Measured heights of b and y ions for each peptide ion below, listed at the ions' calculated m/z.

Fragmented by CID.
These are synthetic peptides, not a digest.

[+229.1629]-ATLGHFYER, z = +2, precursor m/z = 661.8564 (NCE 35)
301.21 46 b1
304.16 9 y2
355.21 88 b5^2
376.18 50 y5^2
402.26 45 b2
404.69 1 y6^2
428.75 64 b6^2
467.22 15 y3
510.28 49 b7^2
511.76 11 y8^2
515.34 37 b3
572.36 75 b4
574.80 100 b8^2
614.29 35 y4
709.42 76 b5
751.35 29 y5
808.37 80 y6
856.49 51 b6
921.46 49 y7
1019.55 30 b7
1022.51 87 y8
1148.59 86 b8

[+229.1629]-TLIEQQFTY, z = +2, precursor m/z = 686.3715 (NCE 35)
283.13 44 y2
331.22 6 b1
430.20 17 y3
444.30 22 b2
557.39 50 b3
558.26 22 y4
814.49 33 b5
815.36 28 y6
928.44 6 y7
942.55 56 b6
1089.61 100 b7

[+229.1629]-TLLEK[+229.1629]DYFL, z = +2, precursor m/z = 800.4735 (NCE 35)
331.22 5 b1
442.23 1 y3
444.30 7 b2
522.35 7 b5^2
557.26 9 y4
579.86 100 b6^2
635.37 1 y8^2
661.39 44 b7^2
686.43 12 b4
734.93 53 b8^2
914.52 12 y5
1043.56 10 y6
1156.65 8 y7
1158.71 1 b6
1269.73 7 y8

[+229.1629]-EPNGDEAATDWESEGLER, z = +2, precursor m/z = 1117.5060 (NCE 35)
359.21 27 b1
474.27 25 y4
570.31 3 b3
603.31 3 y5
611.27 1 y10^2
627.33 4 b4
690.34 23 y6
742.36 54 b5
746.83 1 y13^2
819.38 6 y7
832.86 2 y15^2
871.40 22 b6
889.88 3 y16^2
938.40 11 y17^2
942.44 10 b7
1005.46 100 y8
1013.47 13 b8
1120.49 2 y9
1221.54 7 y10
1229.55 50 b10
1292.58 6 y11
1363.61 9 y12
1415.63 2 b11
1492.66 19 y13
1544.67 8 b12
1607.68 2 y14
1664.70 2 y15
1760.74 2 b14
1875.80 9 y17

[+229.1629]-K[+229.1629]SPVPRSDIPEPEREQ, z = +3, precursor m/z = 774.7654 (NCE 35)
337.73 2 b2^2
432.22 7 y3
435.79 6 b4^2
442.71 1 y7^2
484.32 1 b5^2
562.37 6 b6^2
587.43 6 b1
600.28 1 y10^2
605.89 3 b7^2
658.32 41 y5
663.40 100 b8^2
674.46 4 b2
678.33 4 y11^2
719.94 25 b9^2
726.86 24 y12^2
787.36 2 y6
824.92 6 y14^2
832.99 71 b11^2
868.43 6 y15^2
870.58 9 b4
881.52 2 b12^2
884.41 17 y7
946.04 11 b13^2
967.63 1 b5
997.49 46 y8
1024.09 2 b14^2
1088.61 4 b15^2
1112.52 2 y9
1199.55 3 y10
1325.79 1 b8